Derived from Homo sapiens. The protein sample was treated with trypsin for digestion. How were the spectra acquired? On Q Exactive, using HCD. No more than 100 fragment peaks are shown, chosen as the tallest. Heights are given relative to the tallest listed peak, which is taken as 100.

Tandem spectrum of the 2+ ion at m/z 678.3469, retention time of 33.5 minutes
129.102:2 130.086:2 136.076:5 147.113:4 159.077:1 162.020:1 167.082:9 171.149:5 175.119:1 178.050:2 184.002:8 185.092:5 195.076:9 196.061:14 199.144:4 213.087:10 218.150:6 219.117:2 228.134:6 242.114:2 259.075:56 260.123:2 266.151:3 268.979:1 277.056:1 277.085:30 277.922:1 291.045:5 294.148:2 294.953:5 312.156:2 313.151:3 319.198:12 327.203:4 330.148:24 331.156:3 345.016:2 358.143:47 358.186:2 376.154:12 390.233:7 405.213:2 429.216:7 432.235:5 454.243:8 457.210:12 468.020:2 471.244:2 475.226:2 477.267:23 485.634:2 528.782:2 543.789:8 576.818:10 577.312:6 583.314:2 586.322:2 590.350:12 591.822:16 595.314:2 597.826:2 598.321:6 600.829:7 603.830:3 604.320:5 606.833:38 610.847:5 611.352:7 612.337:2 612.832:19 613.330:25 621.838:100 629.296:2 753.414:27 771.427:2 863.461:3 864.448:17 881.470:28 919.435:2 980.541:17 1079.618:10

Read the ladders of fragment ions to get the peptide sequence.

The precursor appears at m/z 678.3469 with charge 2+; its neutral mass is 1354.679 Da.

Series: y; read from: C-terminus; start: water plus a proton (19.018):
y1 147.113: +128.095 = K
y2 218.150: +71.037 = A
y3 319.198: +101.048 = T
y4 390.233: +71.035 = A
y5 477.267: +87.034 = S
y6 590.350: +113.083 = L/I
y7 753.414: +163.064 = Y
y8 881.470: +128.056 = Q
y9 980.541: +99.071 = V
y10 1079.618: +99.077 = V
From the final y ion to the whole peptide (MH+): 276.07 = possibly E + M(+15.99)

The b series is read from the N-terminus and starts from a proton (1.007):
b2 277.085: +276.078 = possibly E + M(+15.99)
b3 376.154: +99.069 = V
b4 475.226: +99.072 = V

These singly charged ions give only part of the sequence: [276.078 Da]VVQYLSATAK. Any L could be I.

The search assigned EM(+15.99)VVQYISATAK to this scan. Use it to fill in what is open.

The gap of 276.078 is EM(+15.99), calculated 276.078.
The peptide's calculated mass is 1354.680 Da.

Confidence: secure, 99%
Labelled peaks: y1-H2O (129.102) | y1-NH3 (130.086) | imm. Y (136.076) | y1 (147.113) | int SA (159.077) | int VV-CO (171.149) | int VV (199.144) | b2-CH4SO (213.087) | y2 (218.150) | int VQ (228.134) | int SAT-H2O (242.114) | b2-H2O (259.075) | int SAT (260.123) | b2 (277.085) | b3-CH4SO (312.156) | y3 (319.198) | int VVQ (327.203) | b3-H2O (358.143) | b3 (376.154) | y4 (390.233) | int QYI (405.213) | y8-H2O^2 (432.235) | b4-H2O (457.210) | b4 (475.226) | y5 (477.267) | y6 (590.350) | y7 (753.414) | y8-H2O (863.461) | y8-NH3 (864.448) | y8 (881.470) | y9 (980.541) | y10 (1079.618)